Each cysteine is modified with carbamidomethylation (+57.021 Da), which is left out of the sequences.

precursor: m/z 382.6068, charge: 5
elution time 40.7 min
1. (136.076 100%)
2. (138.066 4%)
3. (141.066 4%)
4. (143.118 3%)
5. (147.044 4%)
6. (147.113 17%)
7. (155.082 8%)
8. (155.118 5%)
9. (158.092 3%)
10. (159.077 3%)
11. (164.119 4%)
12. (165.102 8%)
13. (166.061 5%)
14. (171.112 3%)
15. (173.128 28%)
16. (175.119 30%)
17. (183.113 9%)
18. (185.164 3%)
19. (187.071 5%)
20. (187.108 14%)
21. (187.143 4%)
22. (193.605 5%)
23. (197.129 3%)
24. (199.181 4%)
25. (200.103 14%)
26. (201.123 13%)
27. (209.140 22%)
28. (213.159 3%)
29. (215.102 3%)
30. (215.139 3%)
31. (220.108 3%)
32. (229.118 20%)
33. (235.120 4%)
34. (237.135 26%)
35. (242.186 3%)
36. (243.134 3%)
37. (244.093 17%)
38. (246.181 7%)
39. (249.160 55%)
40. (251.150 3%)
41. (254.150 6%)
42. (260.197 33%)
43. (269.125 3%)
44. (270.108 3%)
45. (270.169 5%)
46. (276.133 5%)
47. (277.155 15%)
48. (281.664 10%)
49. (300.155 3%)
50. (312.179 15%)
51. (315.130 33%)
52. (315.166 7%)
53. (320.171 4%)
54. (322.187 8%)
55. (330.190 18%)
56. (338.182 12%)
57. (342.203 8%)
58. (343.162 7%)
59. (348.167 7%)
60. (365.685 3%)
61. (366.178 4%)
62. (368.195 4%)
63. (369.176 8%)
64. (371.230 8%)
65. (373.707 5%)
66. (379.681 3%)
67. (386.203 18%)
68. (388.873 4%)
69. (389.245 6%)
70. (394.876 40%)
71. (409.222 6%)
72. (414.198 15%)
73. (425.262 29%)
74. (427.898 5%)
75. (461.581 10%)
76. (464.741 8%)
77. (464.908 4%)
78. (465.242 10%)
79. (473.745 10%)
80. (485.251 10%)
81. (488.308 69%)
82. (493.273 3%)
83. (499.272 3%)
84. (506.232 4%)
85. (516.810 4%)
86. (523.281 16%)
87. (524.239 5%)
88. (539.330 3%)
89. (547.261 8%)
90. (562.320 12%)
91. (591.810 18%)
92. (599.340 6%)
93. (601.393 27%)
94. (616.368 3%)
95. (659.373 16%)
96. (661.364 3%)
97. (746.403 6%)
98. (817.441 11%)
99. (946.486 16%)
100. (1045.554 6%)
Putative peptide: AGADVLTVHVEASPHLHR [0.99]
Mods: none
Calculated monoisotopic mass: 1907.9966 Da
Precursor mass error: +0.5 ppm
Share of listed intensity explained: 38%
Bonds covered: 15 of 17
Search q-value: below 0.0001
Protein match: Ribulose-phosphate 3-epimerase (rpe, Q1CYV1)
Species: Myxococcus xanthus
Observed mass: 1907.998 Da
Order not fixed by the main ion series: A1-A3
Fragment matches: 158.092 y1-NH3, 175.119 y1, 200.103 b3, 244.093 GAD internal, 281.664 y4++, 300.155 VEA internal, 312.179 y2, 315.130 b4, 320.171 TVH-H2O internal, 330.190 y5++, 338.182 TVH internal, 343.162 GADV internal, 348.167 HVE-H2O internal, 366.178 HVE internal, 373.707 y6++, 386.203 a5, 394.876 y10+++, 409.222 y7++, 414.198 b5, 425.262 y3, 427.898 y11+++, 461.581 y12+++, 464.741 y8-H2O++, 473.745 y8++, 499.272 y13+++, 523.281 y9++, 562.320 y4, 591.810 y10++, 659.373 y5, 746.403 y6, 817.441 y7, 946.486 y8, 1045.554 y9

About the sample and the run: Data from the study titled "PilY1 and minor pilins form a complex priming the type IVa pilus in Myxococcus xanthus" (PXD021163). Species of origin: Myxococcus xanthus DK 1622. Protease for the digest: trypsin. Source instrument: Q Exactive.